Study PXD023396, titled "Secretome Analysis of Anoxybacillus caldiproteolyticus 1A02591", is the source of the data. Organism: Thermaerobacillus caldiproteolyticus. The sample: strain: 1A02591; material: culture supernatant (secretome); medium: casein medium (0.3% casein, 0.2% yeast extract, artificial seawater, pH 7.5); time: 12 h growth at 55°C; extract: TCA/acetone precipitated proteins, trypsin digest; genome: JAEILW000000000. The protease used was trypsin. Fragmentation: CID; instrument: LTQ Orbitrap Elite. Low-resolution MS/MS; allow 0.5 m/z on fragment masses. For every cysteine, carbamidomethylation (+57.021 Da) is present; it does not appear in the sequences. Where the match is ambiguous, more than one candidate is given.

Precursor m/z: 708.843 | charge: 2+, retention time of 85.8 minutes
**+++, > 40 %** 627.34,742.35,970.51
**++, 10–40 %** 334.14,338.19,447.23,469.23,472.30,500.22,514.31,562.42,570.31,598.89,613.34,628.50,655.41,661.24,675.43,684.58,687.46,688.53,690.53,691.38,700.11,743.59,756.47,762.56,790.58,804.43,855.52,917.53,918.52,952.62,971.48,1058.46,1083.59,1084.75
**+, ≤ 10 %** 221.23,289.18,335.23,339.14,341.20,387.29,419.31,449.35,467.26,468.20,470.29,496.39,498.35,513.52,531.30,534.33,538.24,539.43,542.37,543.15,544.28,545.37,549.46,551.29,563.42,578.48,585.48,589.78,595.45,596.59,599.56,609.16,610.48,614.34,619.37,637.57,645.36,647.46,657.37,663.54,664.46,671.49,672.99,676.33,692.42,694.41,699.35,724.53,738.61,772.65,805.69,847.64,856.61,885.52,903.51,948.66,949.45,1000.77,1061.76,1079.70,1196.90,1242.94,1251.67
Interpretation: GYLIDLDGTMYR
Estimated probability: 0.99
Elemental formula: C63H97N15O20S
Calculated mass: 1415.6755 Da
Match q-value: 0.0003
Protein's organism: Thermaerobacillus caldiproteolyticus
Measured neutral mass: 1415.671 Da
Ions assigned:
970.51: y(8)
742.35: y(6)
627.34: y(5)
1083.59: y(9)
334.14: b(3)
675.43: b(6)
971.48: y(8) isotope
855.52: y(7)
700.11: precursor-H2O²⁺
1084.75: y(9) isotope
790.58: b(7)
598.89: y(10)²⁺
447.23: b(4)
562.42: b(5)
570.31: y(4)
338.19: y(2)
628.50: y(5) isotope
469.23: y(3)
419.31: a(4)
856.61: y(7) isotope
948.66: b(9)
544.28: b(5)-H2O
676.33: b(6) isotope
657.37: b(6)-H2O
563.42: b(5) isotope
647.46: a(6)
221.23: b(2)
534.33: a(5)
542.37: y(9)²⁺
1079.70: b(10)